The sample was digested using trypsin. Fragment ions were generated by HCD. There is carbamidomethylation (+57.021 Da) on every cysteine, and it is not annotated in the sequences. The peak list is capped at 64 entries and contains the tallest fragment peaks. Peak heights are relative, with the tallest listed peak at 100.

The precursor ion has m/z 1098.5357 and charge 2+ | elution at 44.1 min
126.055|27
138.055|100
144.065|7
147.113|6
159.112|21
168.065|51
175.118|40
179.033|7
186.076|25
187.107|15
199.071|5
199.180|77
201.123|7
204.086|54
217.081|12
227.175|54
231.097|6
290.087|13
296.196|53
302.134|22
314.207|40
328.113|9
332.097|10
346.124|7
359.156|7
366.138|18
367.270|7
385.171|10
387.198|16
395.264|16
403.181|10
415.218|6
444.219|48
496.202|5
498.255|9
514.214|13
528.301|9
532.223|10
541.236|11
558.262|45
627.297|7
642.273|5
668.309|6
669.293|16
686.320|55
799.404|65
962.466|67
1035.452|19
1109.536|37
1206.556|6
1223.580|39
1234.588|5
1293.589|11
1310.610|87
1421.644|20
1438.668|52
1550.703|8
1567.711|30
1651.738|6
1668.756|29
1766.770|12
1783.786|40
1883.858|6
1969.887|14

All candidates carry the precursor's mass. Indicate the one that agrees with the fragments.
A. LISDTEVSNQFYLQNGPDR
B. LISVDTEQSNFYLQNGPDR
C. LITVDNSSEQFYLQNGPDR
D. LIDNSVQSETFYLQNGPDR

B, i.e. LISVDTEQSNFYLQNGPDR. Matches among the b and y ions: 13 for A, 19 for B, 11 for C and 11 for D.

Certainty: very strong
What each peak is: [(1310.610, "y11"), (199.180, "a2"), (962.466, "y8"), (799.404, "y7"), (686.320, "y6"), (227.175, "b2"), (296.196, "b3-H2O"), (1438.668, "y12"), (444.219, "y4"), (558.262, "y5"), (314.207, "b3"), (1783.786, "y15"), (175.118, "y1"), (1223.580, "y10"), (1109.536, "y9"), (1567.711, "y13"), (1668.756, "y14"), (302.134, "int. SVD"), (159.112, "int. SV-CO"), (1421.644, "y12-NH3"), (387.198, "y3"), (395.264, "b4-H2O"), (669.293, "y6-NH3"), (187.107, "int. SV"), (1969.887, "y17"), (1766.770, "y15-NH3"), (217.081, "int. DT"), (541.236, "y5-NH3"), (1293.589, "y11-NH3"), (403.181, "int. SVDT"), (528.301, "b5"), (328.113, "int. DTE-H2O"), (201.123, "int. IS"), (346.124, "int. DTE"), (359.156, "int. TEQ"), (1651.738, "y14-NH3"), (1206.556, "y10-NH3"), (415.218, "int. ISVD"), (668.309, "y6-H2O"), (231.097, "int. TE"), (199.071, "int. DT-H2O"), (1234.588, "b11")]